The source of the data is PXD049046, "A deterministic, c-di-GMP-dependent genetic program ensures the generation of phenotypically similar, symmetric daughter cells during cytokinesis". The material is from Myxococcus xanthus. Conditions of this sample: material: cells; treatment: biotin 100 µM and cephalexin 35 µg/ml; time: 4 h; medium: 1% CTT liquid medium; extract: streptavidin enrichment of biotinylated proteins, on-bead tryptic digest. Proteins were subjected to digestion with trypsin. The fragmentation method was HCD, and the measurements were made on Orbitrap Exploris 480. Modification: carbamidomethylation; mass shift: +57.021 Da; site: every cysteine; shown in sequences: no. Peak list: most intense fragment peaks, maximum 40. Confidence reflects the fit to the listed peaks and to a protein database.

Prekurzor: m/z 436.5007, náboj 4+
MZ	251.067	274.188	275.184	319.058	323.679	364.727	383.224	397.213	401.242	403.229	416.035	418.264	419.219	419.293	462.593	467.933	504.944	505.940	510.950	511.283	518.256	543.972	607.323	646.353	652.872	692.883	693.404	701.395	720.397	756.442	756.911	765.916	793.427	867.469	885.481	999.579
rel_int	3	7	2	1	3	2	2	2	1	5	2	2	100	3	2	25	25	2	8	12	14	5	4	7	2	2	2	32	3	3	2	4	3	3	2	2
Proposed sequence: LVEPLRELFKDEVR
Reliability: 99%
Mods: none
Mass error: +0.6 ppm
Explained intensity: 45%
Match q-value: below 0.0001
Protein match: GMP synthase [glutamine-hydrolyzing] (guaA, A0AAE6G0N5)
Taxon: Myxococcus xanthus
Matched peaks: 274.188 is y2+, 403.229 is y3+, 518.256 is y4+, 646.353 is y5+, 323.679 is y5++, 793.427 is y6+, 397.213 is y6++, 652.872 is y10++, 701.395 is y11++, 467.933 is y11+++, 765.916 is y12++, 510.950 is y12+++, 543.972 is y13+++, 692.883 is y11-NH3++, 756.911 is y12-H2O++, 756.442 is PLRELF internal, 511.283 is y12+++ isotope